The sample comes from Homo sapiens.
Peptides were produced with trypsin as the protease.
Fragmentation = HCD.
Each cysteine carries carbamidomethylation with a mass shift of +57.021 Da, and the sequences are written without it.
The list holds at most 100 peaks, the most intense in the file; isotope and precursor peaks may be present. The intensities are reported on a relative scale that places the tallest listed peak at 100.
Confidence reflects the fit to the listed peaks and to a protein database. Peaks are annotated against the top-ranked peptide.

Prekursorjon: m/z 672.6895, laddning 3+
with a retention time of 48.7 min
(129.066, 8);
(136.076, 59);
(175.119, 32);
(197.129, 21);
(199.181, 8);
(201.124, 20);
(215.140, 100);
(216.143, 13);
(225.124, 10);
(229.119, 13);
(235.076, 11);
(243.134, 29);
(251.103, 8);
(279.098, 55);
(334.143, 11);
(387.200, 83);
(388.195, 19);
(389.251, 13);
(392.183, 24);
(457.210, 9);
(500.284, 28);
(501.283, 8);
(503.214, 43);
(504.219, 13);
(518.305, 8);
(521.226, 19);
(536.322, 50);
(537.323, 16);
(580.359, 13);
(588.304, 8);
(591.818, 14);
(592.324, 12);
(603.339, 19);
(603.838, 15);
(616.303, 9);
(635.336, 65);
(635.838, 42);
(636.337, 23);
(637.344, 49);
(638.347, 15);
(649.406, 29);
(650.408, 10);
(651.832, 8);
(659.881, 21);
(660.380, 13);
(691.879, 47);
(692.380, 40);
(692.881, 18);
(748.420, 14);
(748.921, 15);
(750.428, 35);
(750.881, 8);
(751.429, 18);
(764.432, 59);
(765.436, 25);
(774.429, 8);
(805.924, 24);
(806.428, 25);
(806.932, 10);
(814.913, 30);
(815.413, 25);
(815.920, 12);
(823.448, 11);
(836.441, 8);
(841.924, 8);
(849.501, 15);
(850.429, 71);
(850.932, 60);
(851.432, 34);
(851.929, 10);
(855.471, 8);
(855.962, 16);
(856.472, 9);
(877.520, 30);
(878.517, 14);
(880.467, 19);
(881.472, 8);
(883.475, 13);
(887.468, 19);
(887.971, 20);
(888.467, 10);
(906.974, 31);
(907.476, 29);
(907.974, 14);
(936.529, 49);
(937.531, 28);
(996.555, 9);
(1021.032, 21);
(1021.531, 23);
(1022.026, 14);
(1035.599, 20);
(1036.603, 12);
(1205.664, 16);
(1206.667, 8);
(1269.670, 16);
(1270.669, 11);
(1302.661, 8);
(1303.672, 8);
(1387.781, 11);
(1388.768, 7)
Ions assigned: 215.14 a2, 387.20 y3, 635.34 y11 2+, 136.08 immonium Y, 279.10 int YD, 936.53 y8, 637.34 y5, 691.88 y12 2+, 503.21 b4-H2O, 635.84 y11 2+ M+1, 692.38 y12 2+ M+1, 750.43 y6, 175.12 y1, 243.13 b2, 500.28 y4, 937.53 y8 M+1, 392.18 int IYD, 636.34 y11 2+ M+2, 659.88 y12-CH4SO 2+, 887.97 y15 2+ M+1, 1035.60 y9, 201.12 int IS, 887.47 y15 2+, 521.23 b4, 603.34 y11-CH4SO 2+, 751.43 y6 M+1, 692.88 y12 2+ M+2, 1205.66 y11-CH4SO, 1269.67 y11, 748.92 y13 2+ M+1, 849.50 y7, 638.35 y5 M+1, 603.84 y11-CH4SO 2+ M+1, 591.82 y10 2+, 748.42 y13 2+, 504.22 b4-H2O M+1, 660.38 y12-CH4SO 2+ M+1, 229.12 int DI, 216.14 a2 M+1, 1036.60 y9 M+1, 592.32 y10 2+ M+1, 1270.67 y11 M+1, 334.14 int SM[Oxidation]V, 235.08 int SM[Oxidation], 888.47 y15 2+ M+2, 225.12 b2-H2O, 616.30 b5-H2O, 1206.67 y11-CH4SO M+1, 855.47 y15-CH4SO 2+, 501.28 y4 M+1, 518.31 y9 2+, 251.10 int YD-CO
Possible sequences:
1. EIYDIISM[Oxidation]VSVIHIPDR (0.99)
PTMs: oxidation on M8; Theoretical neutral mass: 2015.0398 Da; Precursor mass error: +3.4 ppm; Share of listed intensity explained: 58%; Bond coverage: 13 of 16; Protein: Cell growth regulator with RING finger domain protein 1 (CGRRF1, Q99675); Residues: 186-202; Species: Homo sapiens; Observed mass: 2015.047 Da; Residues whose order the peaks leave open: E1-I2, Y3-D4, P15-D16